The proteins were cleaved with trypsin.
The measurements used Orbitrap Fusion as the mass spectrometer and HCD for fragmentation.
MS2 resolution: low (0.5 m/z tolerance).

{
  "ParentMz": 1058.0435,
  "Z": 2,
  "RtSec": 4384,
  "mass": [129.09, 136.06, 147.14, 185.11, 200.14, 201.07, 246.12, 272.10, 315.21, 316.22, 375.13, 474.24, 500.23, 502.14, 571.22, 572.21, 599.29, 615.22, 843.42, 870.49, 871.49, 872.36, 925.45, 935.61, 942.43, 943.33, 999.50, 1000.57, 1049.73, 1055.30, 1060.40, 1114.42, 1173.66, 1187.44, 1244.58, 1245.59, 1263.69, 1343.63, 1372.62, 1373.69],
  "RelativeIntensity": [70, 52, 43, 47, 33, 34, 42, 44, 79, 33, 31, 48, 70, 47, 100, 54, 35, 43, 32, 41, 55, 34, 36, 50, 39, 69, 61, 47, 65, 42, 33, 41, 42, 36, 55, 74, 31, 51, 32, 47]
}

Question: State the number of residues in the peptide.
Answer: 20 residues in total.

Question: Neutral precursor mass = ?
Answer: Result 2114.072 Da; calc: (m/z − 1.00728) × 2.

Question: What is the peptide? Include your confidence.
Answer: DDAEALKKALEEAGAEVEVK
How sure: 99%

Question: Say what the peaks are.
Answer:
* 147.14 = y1
* 246.12 = y2
* 375.13 = y3
* 474.24 = y4
* 1060.40 = y10
* 1173.66 = y11
* 1244.58 = y12
* 1372.62 = y13
* 502.14 = b5
* 615.22 = b6
* 871.49 = b8
* 942.43 = b9
* 935.61 = b18++
* 129.09 = y1-H2O
* 925.45 = b9-NH3
* 843.42 = a8 or y16++
* 872.36 = b8 isotope

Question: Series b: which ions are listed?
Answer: b5, b6, b8, b9 and b18.